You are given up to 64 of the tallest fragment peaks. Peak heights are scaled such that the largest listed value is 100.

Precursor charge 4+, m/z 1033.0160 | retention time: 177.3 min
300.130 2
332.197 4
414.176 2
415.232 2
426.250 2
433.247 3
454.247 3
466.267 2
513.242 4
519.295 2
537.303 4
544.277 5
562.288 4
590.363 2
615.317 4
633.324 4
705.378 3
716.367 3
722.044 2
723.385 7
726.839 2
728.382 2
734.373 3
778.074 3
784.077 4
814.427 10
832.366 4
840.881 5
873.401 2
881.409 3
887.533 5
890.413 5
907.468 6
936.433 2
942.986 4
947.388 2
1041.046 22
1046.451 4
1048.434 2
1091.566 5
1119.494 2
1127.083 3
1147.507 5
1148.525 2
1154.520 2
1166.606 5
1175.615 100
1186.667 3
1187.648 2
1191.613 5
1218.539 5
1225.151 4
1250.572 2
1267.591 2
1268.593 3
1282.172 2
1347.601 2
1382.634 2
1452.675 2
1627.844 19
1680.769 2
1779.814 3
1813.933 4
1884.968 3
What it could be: {"LFATEATSDW(+31.99)LNANNVPATPVAWPSQEGQNPSLSSIRK": 0.90}
Error: +3.9 ppm
Share of listed intensity explained: 76%
Protein: Carbamoyl-phosphate synthase [ammonia], mitochondrial (Cps1, Q8C196)
Residues: 1388-1425
Stretches of unproven order: L1-A3, S8-D9, N12-A13, P20-V21, P24-E27, G28-N30, P31-L33, S34-K38
Peak assignments:
590.363: y5+
887.533: y8+ +PSL
1186.667: y11+ +GQN
1627.844: y15+
814.427: y15++
1813.933: y16+ +W
907.468: y16++
1884.968: y17+ +A
942.986: y17++
1041.046: y19++ +PV
1091.566: y20++ +T
1127.083: y21++ +A
1175.615: y22++ +P
784.077: y22+++
1225.151: y23++ +V
1282.172: y24++ +N
332.197: b3+ +LFA
433.247: b4+ +T
562.288: b5+ +E
633.324: b6+ +A
734.373: b7+ +T
936.433: b9+ +SD
1154.520: b10+ +W(+31.99)
1267.591: b11+ +L
1452.675: b13+ +NA
1680.769: b15+ +NN
1779.814: b16+ +V
1166.606: y22-H2O++
415.232: b4-H2O+
544.277: b5-H2O+
615.317: b6-H2O+
716.367: b7-H2O+
300.130: NAN internal
414.176: NANN internal
454.247: PVAW internal
466.267: PATPV internal
537.303: PATPVA internal

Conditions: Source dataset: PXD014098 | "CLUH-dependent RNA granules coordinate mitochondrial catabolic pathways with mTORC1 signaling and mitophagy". The sample is from Mus musculus. Sample details: material: primary hepatocytes; genotype: liver-specific Cluh knockout. Protein digestion was performed with trypsin. The instrument in this experiment was Q Exactive; ions were fragmented by HCD.